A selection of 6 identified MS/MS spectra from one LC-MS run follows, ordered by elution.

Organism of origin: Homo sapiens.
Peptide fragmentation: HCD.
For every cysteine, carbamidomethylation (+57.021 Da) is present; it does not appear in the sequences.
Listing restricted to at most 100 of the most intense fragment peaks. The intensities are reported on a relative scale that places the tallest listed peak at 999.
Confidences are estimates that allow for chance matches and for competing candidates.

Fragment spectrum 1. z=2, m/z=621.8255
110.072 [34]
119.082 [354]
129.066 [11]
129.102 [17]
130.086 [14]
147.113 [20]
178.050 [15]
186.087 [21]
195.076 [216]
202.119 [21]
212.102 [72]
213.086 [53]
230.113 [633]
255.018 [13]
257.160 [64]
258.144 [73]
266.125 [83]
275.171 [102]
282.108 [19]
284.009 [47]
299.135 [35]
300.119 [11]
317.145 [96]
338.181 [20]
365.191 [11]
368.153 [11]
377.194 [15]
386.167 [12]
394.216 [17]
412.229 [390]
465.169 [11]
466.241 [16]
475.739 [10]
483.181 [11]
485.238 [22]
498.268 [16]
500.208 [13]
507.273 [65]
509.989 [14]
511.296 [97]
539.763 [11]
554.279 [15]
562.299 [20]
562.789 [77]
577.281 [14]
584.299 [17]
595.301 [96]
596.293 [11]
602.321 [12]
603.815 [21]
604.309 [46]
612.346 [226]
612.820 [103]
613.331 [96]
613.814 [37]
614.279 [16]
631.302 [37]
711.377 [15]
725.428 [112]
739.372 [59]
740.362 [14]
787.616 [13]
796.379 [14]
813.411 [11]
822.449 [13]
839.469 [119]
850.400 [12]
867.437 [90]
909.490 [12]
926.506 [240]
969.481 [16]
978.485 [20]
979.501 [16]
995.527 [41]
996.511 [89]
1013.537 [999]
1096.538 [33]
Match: TQSSNLTVHQK (99%)
Matched intensity: 74%
Matched peaks:
1013.537	y9
230.113	b2
412.229	y3
926.506	y8
612.346	y5
839.469	y7
725.428	y6
612.820	precursor-18^2+
275.171	y2
511.296	y4
317.145	b3
996.511	y9-17
266.125	internal HQ
562.789	y10-17^2+
258.144	y2-17
212.102	b2-18
507.273	y9^2+
257.160	y2-18
213.086	b2-17
995.527	y9-18
631.302	b6
299.135	b3-18
110.072	imm. H
1096.538	b10
202.119	a2
147.113	y1
338.181	internal TVH
562.299	y10-18^2+
129.102	y1-18
394.216	y3-18
466.241	internal TVHQ
614.279	b6-17
498.268	y9-18^2+
130.086	y1-17
500.208	b5-18
822.449	y7-17
386.167	b4-18
365.191	internal VHQ
539.763	b10-18^2+
300.119	b3-17
813.411	b8-18
475.739	b9-18^2+

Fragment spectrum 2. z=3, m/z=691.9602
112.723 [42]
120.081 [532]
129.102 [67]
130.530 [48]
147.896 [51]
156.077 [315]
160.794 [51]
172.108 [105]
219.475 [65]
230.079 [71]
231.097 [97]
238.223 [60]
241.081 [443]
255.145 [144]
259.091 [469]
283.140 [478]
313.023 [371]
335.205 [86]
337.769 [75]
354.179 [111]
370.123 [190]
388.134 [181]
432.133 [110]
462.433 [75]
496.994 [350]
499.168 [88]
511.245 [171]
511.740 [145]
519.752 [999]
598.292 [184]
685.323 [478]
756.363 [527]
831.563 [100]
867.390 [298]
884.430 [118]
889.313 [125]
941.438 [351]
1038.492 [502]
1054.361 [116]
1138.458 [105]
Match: EEEEEENFPGQASSQQVH (99%)
Matched intensity: 75%
Matched peaks:
519.752	y10^2+
120.081	imm. F
756.363	y7
1038.492	y10
685.323	y6
283.140	internal PGQ
259.091	b2
241.081	b2-18
941.438	y9
156.077	y1
867.390	y8-17
370.123	b3-18
598.292	y5
388.134	b3
255.145	y2
889.313	b7
884.430	y8
354.179	internal PGQA
231.097	a2
499.168	b4-18

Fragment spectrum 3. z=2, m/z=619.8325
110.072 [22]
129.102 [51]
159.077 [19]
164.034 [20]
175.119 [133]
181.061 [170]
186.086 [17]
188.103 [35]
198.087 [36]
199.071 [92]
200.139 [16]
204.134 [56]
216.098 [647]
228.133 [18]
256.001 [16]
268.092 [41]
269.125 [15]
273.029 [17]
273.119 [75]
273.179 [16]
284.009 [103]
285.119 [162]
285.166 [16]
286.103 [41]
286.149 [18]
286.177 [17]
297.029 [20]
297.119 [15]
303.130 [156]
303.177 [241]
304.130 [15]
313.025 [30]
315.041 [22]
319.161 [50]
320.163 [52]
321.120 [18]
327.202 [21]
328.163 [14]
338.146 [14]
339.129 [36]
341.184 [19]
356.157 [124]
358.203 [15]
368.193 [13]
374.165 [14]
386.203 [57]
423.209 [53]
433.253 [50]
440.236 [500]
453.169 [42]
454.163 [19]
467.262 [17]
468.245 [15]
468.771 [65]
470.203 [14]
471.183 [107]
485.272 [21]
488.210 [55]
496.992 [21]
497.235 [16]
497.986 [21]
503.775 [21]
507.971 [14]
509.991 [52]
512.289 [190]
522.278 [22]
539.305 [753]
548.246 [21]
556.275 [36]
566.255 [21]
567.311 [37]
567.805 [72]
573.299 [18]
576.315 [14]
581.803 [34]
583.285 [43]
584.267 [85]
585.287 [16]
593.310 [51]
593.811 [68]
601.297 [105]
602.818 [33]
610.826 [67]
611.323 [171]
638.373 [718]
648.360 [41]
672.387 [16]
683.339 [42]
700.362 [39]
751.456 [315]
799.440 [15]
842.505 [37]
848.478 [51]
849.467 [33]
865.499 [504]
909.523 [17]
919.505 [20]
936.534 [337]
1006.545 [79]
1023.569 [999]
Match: SQSANLVVHQR (99%)
Matched intensity: 83%
Matched peaks:
1023.569	y9
539.305	y4
638.373	y5
216.098	b2
865.499	y7
440.236	y3
936.534	y8
751.456	y6
303.177	y2
512.289	y9^2+
611.323	precursor-17^2+
285.119	b3-18
303.130	b3
175.119	y1
356.157	b4-18
471.183	b5-17
601.297	b6
199.071	b2-17
584.267	b6-17
1006.545	y9-17
273.119	internal SAN
567.805	y10-17^2+
610.826	precursor-18^2+
468.771	y8^2+
386.203	internal SANL
488.210	b5
423.209	y3-17
848.478	y7-17
433.253	y7^2+
583.285	b6-18
683.339	b7-17
286.103	b3-17
700.362	b7
567.311	y10-18^2+
198.087	b2-18
188.103	a2
110.072	imm. H
522.278	y4-17
503.775	y9-17^2+
327.202	internal NLV
919.505	y8-17
159.077	internal SA
228.133	internal NL
286.149	y2-17
573.299	a6
186.086	internal AN
200.139	internal NL-28
285.166	y2-18
576.315	y10^2+
374.165	b4
470.203	b5-18

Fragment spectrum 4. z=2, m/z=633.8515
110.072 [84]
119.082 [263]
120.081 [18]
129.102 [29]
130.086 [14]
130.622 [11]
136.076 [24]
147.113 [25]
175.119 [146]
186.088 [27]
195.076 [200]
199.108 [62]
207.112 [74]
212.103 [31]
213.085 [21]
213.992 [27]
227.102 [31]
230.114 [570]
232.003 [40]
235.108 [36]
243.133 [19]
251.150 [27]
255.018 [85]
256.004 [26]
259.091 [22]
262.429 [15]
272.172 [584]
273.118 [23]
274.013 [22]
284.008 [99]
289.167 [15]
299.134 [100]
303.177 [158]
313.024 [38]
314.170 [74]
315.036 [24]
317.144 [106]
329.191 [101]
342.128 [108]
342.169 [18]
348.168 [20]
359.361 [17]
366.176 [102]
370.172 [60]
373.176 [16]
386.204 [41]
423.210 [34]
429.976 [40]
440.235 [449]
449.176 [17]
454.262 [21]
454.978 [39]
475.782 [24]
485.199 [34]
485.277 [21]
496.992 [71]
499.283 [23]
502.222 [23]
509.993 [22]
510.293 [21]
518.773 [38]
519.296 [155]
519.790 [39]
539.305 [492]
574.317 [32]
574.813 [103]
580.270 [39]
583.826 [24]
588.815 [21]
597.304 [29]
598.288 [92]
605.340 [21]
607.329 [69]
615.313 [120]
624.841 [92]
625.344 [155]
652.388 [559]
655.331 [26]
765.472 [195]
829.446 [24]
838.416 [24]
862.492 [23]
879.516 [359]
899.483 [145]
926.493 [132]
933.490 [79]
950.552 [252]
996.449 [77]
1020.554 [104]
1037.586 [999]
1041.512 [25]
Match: TQSANLIVHQR (99%)
Matched intensity: 61%
Matched peaks:
1037.586	y9
230.114	b2
652.388	y5
539.305	y4
440.235	y3
879.516	y7
950.552	y8
765.472	y6
303.177	y2
519.296	y9^2+
175.119	y1
615.313	b6
317.144	b3
1020.554	y9-17
574.813	y10-17^2+
299.134	b3-18
624.841	precursor-18^2+
598.288	b6-17
110.072	imm. H
370.172	b4-18
386.204	internal SANL
423.210	y3-17
485.199	b5-17
574.317	y10-18^2+
212.103	b2-18
597.304	b6-18
186.088	internal AN
475.782	y8^2+
862.492	y7-17
273.118	internal SAN
502.222	b5
213.085	b2-17
510.293	y9-18^2+

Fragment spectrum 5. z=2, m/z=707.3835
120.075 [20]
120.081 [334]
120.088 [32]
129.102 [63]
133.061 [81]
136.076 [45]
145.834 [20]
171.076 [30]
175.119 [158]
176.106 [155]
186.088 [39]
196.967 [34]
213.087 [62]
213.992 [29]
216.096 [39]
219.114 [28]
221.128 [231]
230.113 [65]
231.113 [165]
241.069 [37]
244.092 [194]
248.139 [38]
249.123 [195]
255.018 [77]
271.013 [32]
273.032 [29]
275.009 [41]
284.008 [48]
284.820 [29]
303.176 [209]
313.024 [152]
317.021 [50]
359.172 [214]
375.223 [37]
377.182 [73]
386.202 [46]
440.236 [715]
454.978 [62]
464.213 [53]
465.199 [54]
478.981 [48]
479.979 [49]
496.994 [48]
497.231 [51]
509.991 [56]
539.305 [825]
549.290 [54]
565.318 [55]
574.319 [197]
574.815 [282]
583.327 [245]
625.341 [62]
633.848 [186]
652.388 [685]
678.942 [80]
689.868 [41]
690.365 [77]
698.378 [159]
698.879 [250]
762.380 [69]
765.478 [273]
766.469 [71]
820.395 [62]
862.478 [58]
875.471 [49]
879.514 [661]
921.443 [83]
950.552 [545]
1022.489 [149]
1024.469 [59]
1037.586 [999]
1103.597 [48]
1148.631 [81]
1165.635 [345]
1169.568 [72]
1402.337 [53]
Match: FTQSANLIVHQR (99%)
Matched intensity: 75%
Matched peaks:
1037.586	y9
539.305	y4
440.236	y3
652.388	y5
879.514	y7
950.552	y8
1165.635	y10
120.081	imm. F
574.815	y10-17^2+
765.478	y6
698.879	precursor-18^2+ isotope
583.327	y10^2+
221.128	a2
359.172	b3-18
303.176	y2
574.319	y10-18^2+
249.123	b2
633.848	y11^2+
231.113	b2-18
698.378	precursor-18^2+
175.119	y1
377.182	b3
762.380	b7
230.113	internal TQ
625.341	y11-17^2+
862.478	y7-17
464.213	b4
386.202	internal SANL
216.096	internal QS
186.088	internal AN

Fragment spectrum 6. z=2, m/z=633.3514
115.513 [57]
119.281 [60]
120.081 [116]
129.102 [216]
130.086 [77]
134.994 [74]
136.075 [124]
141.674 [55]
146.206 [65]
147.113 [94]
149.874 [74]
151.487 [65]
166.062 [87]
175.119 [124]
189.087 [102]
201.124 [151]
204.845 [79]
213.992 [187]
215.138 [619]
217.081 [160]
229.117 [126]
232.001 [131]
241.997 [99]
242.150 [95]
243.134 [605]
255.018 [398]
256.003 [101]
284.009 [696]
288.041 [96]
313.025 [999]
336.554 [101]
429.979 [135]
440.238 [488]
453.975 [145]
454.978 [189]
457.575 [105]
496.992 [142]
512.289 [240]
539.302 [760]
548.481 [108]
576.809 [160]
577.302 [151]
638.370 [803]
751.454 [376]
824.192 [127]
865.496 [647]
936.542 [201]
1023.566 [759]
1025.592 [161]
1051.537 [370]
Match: IQ(+0.98)SANLVVHQR (99%)
Matched intensity: 50%
Matched peaks:
638.370	y5
539.302	y4
1023.566	y9
865.496	y7
215.138	a2
243.134	b2
440.238	y3
751.454	y6
512.289	y9^2+
936.542	y8
217.081	internal Q(+0.98)S
576.809	y10^2+
175.119	y1
189.087	internal Q(+0.98)S-28